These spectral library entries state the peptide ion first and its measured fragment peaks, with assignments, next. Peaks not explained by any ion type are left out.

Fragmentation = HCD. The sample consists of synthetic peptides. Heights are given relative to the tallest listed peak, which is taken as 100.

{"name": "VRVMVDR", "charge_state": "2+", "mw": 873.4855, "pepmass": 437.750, "mz_array": [112.086,129.112,158.093,175.119,239.150,256.177,273.120,290.147,338.219,355.248,372.188,379.703,388.215,389.211,428.746,429.239,486.290,520.254,557.356,585.354,619.322,700.380,758.394], "intensity_array": [5,2,6,86,27,10,9,3,6,2,2,7,6,4,12,35,8,13,4,14,46,100,10], "ann": ["imm R-NH3","imm R","y1-NH3","y1","b2-NH3","b2","y2-NH3","y2","b3-NH3","b3","y3-NH3","y6-NH3 2+","y6 2+","y3","precursor-H2O 2+","precursor-NH3 2+","b4","y4","a5","b5","y5","b6","y6-NH3"]}
Estimated confidence: confident, 99%

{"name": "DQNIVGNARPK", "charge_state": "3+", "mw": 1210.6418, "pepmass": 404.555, "mz_array": [129.102,130.086,147.113,172.072,200.139,226.082,226.155,227.066,228.132,243.109,244.093,244.165,284.663,293.179,313.175,321.687,341.109,358.135,371.220,399.210,400.267,454.279,471.303,568.321,585.348,625.341,642.368,724.411,741.437], "intensity_array": [28,5,9,7,69,15,6,16,12,6,36,20,5,5,10,16,12,15,9,17,8,4,33,6,17,23,100,8,45], "ann": ["y1-H2O","y1-NH3","y1","int. GN","int. NI-CO","b2-H2O","y2-H2O","b2-NH3","int. NI","int. QN","b2","y2","y5-NH3 2+","y5 2+","y6-NH3 2+","y6 2+","b3-NH3","b3","y7 2+","int. GNAR","y3","y4-NH3","y4","y5-NH3","y5","y6-NH3","y6","y7-NH3","y7"]}
Estimated confidence: confident, 99%

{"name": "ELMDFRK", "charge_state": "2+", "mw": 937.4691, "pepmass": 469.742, "mz_array": [120.081,129.102,130.087,147.113,215.139,217.137,219.080,225.123,243.134,245.131,247.075,283.159,286.187,303.214,304.177,339.673,340.166,348.678,356.164,405.220,419.204,433.257,450.282,460.736,547.299,548.288,550.244,565.309,678.338,679.328,696.350,774.360,792.373,809.436], "intensity_array": [1,4,3,4,92,6,2,11,18,1,8,5,2,9,3,2,2,29,8,12,4,4,100,69,9,6,4,79,4,5,83,2,5,5], "ann": ["imm F","y1-H2O","y1-NH3","y1","a2","int. LM-CO","int. MD-CO","b2-H2O","b2","int. LM","int. MD","y4 2+","y2-NH3","y2","int. FR","y5-H2O 2+","y5-NH3 2+","y5 2+","b3-H2O","y6 2+","int. DFR","y3-NH3","y3","precursor-H2O 2+","y4-H2O","y4-NH3","int. MDFR","y4","y5-H2O","y5-NH3","y5","b6-H2O","b6","y6"]}
Estimated confidence: confident, 99%

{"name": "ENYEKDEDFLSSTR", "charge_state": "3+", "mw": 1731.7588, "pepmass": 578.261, "mz_array": [120.081,136.076,201.123,225.619,226.082,244.093,261.159,282.161,355.695,363.199,389.146,450.230,563.315,585.735,599.291,654.807,663.811,710.386,745.344,825.412,890.350,1005.379,1023.386,1152.446,1170.457], "intensity_array": [27,7,4,3,8,10,3,7,3,14,3,100,35,5,5,3,6,6,17,3,3,23,8,12,10], "ann": ["imm F","imm Y","int. LS","y4 2+","b2-H2O","b2","int. FL","y5 2+","y6 2+","y3","b3-H2O","y4","y5","b9 2+","y10 2+","y11-H2O 2+","y11 2+","y6","y12 2+","y7","b7-H2O","b8-H2O","b8","b9-H2O","b9"]}
Estimated confidence: confident, 99%

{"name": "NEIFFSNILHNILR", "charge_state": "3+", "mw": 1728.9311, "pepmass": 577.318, "mz_array": [102.055,120.081,175.119,216.098,226.082,233.164,244.093,261.160,288.203,329.182,340.150,357.177,458.594,496.289,496.805,504.244,515.329,540.319,571.315,571.644,604.848,613.853,652.389,678.381,678.876,687.387,735.420,743.929,765.474,799.447,808.451,878.557,992.600,1079.631], "intensity_array": [1,3,2,16,9,2,42,2,1,2,3,21,3,1,3,2,4,16,2,5,1,36,7,1,4,100,2,75,6,1,3,1,1,2], "ann": ["imm E","imm F","y1","a2","b2-H2O","int. IF-CO","b2","int. IF","y2","a3","b3-NH3","b3","y11 3+","y12 3+","y8 2+","b4","y4","y9 2+","precursor-H2O 3+","precursor-NH3 3+","y10-H2O 2+","y10 2+","y5","y11-H2O 2+","y11-NH3 2+","y11 2+","y12-NH3 2+","y12 2+","y6","y13-H2O 2+","y13 2+","y7","y8","y9"]}
Estimated confidence: confident, 99%